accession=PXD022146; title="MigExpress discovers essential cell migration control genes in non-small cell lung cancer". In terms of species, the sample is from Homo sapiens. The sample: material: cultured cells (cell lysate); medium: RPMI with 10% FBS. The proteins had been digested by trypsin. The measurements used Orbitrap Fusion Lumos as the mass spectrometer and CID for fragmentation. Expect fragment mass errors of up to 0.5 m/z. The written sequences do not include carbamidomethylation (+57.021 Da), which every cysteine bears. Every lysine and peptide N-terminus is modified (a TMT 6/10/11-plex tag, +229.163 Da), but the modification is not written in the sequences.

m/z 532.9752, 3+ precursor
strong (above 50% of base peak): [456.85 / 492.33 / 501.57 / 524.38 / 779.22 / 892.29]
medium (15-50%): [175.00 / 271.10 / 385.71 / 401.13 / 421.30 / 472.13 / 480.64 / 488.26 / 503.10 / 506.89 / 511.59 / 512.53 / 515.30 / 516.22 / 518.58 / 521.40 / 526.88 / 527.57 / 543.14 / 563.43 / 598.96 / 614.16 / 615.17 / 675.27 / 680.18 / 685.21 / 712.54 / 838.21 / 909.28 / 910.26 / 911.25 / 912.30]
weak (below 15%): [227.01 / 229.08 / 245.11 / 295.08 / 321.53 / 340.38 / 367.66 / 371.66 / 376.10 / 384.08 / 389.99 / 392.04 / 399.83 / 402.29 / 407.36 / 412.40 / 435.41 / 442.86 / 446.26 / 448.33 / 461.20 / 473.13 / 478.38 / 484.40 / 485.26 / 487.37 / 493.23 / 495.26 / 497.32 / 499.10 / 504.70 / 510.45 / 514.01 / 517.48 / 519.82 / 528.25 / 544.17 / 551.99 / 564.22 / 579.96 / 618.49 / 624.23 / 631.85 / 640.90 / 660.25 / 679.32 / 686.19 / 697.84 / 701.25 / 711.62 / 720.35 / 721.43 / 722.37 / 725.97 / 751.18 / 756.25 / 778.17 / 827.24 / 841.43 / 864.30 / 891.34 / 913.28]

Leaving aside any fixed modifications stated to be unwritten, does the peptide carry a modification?
No modification to report.

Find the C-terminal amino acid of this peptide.
R (arginine).

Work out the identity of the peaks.
ion	m/z
y1	175.00
b2^2	229.08
y3-17	384.08
b5^2	385.71
y3	401.13
b6^2	421.30
b7^2	456.85
y4	472.13
b8^2	492.33
precursor-18^3	526.88
b3	528.25
y5	543.14
b10^2	563.43
b11^2	598.96
y6	614.16
y6+i	615.17
b4-17	624.23
y7	685.21
y7+i	686.19
y8	756.25
y9	827.24
b6	841.43
b7	912.30
b7+i	913.28

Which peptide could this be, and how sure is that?
RAALEAAAAAAPER, probability 99%

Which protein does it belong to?
E3 ubiquitin-protein ligase ZNF598 (ZNF598, Q86UK7), residues 11 to 24.

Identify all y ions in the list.
y1, y3, y4, y5, y6, y7, y8 and y9.